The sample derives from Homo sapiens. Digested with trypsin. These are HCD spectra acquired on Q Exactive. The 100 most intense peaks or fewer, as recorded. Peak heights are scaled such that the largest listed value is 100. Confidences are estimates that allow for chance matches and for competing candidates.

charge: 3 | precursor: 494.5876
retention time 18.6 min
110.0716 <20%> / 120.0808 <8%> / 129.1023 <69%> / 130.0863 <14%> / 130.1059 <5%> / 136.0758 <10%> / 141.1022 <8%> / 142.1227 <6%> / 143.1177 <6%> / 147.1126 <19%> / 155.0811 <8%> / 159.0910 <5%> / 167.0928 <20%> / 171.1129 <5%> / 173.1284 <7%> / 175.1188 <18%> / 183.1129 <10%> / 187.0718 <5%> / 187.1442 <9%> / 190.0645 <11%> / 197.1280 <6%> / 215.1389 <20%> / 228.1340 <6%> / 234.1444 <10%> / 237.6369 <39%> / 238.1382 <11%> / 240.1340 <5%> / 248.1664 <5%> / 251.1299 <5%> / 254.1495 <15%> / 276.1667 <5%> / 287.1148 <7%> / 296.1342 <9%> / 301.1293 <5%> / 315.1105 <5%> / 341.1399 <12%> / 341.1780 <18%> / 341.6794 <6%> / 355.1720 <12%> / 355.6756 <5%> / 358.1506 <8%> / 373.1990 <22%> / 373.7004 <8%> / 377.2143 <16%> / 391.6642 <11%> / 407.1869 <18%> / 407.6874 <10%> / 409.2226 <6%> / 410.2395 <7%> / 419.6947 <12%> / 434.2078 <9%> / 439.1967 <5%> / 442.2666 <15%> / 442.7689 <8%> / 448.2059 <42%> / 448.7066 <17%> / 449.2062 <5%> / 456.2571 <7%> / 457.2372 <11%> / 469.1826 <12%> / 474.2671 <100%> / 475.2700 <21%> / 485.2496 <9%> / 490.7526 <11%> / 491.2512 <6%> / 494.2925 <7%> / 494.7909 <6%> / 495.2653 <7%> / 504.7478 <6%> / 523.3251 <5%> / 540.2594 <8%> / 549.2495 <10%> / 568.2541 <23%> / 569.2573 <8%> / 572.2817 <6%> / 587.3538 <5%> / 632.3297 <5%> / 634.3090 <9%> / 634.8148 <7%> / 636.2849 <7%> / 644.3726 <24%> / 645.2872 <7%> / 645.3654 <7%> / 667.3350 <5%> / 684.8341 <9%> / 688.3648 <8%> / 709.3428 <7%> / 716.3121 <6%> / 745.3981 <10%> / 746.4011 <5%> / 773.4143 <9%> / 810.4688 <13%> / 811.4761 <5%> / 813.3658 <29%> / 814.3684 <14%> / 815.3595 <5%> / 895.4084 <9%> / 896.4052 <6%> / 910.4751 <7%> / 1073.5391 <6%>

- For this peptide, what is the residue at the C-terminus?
  R = arginine.

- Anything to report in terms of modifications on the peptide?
  Yes. To be listed: carbamidomethylation on H3.

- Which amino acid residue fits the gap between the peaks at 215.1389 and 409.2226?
  The interval measures 194.0837 and matches histidine (H) with carbamidomethylation, residue mass 194.0804.

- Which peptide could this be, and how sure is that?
  LTH[Carbamidomethyl]YHEGLPTTR
ID confidence: good
Close rivals: -

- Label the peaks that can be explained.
  175.1188 is y1; 276.1667 is y2; 377.2143 is y3; 474.2671 is y4; 237.6369 is y4^2; 587.3538 is y5; 644.3726 is y6; 773.4143 is y7; 910.4751 is y8; 1073.5391 is y9; 634.3090 is y10^2; 684.8341 is y11^2; 215.1389 is b2; 409.2226 is b3; 572.2817 is b4; 709.3428 is b5; 355.1720 is b5^2; 419.6947 is b6^2; 895.4084 is b7; 448.2059 is b7^2; 504.7478 is b8^2; 456.2571 is y4-18; 457.2372 is y4-17; 197.1280 is b2-18; 439.1967 is b7-18^2; 187.1442 is a2; 110.0716 is imm(H); 136.0758 is imm(Y); 238.1382 is y4^2+i; 355.6756 is b5^2+i; 448.7066 is b7^2+i; 449.2062 is b7^2+2i; 475.2700 is y4+i; 634.8148 is y10^2+i; 896.4052 is b7+i

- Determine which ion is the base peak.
  m/z 474.2671 is assigned as y4, that is, the last 4 residues (PTTR), charge 1+.

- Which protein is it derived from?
  Procollagen-lysine,2-oxoglutarate 5-dioxygenase 1 (PLOD1, Q02809), residues 704 to 715.